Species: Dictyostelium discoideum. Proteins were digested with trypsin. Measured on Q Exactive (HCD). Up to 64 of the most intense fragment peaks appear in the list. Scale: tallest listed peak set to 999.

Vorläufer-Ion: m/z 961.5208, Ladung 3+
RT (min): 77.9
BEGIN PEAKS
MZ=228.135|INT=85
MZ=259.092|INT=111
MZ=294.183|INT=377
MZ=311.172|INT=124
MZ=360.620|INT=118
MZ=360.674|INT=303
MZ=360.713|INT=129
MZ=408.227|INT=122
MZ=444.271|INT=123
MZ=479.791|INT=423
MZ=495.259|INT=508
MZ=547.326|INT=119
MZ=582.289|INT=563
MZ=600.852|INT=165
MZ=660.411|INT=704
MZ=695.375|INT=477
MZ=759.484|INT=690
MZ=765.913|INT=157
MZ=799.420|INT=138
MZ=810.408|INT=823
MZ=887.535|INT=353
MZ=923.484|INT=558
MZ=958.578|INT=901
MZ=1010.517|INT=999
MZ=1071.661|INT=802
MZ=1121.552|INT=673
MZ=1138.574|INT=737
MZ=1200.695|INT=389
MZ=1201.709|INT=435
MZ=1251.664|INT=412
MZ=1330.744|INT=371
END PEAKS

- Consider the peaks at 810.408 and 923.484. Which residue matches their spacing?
  The separation is 113.076, consistent with leucine or isoleucine (L/I) at residue mass 113.084.

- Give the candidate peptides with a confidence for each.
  {"KGITFIVQALEENSTLQSIDLSSNFK": 0.99}

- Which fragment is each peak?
  1010.517 = y9 | 958.578 = b9 | 810.408 = y7 | 1071.661 = b10 | 1138.574 = y10 | 660.411 = b6 | 759.484 = b7 | 1121.552 = y10-NH3 | 582.289 = y5 | 923.484 = y8 | 495.259 = y4 | 695.375 = y6 | 479.791 = b9^2+ | 1251.664 = y11 | 1200.695 = b11 | 294.183 = y2 | 887.535 = b8 | 600.852 = b11^2+ | 765.913 = b14^2+ | 444.271 = b8^2+ | 408.227 = y3 | 547.326 = b5 | 259.092 = int. EE | 228.135 = int. VQ

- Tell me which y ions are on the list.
  y2, y3, y4, y5, y6, y7, y8, y9, y10 and y11.

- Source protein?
  Leucine-rich repeat-containing protein (DDB_G0293920, Q54B43), residues 492 to 517.

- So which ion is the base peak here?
  The m/z 1010.517 peak is y9, meaning the last 9 residues (SIDLSSNFK), charge 1+.

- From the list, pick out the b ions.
  b5, b6, b7, b8, b9, b10, b11 and b14.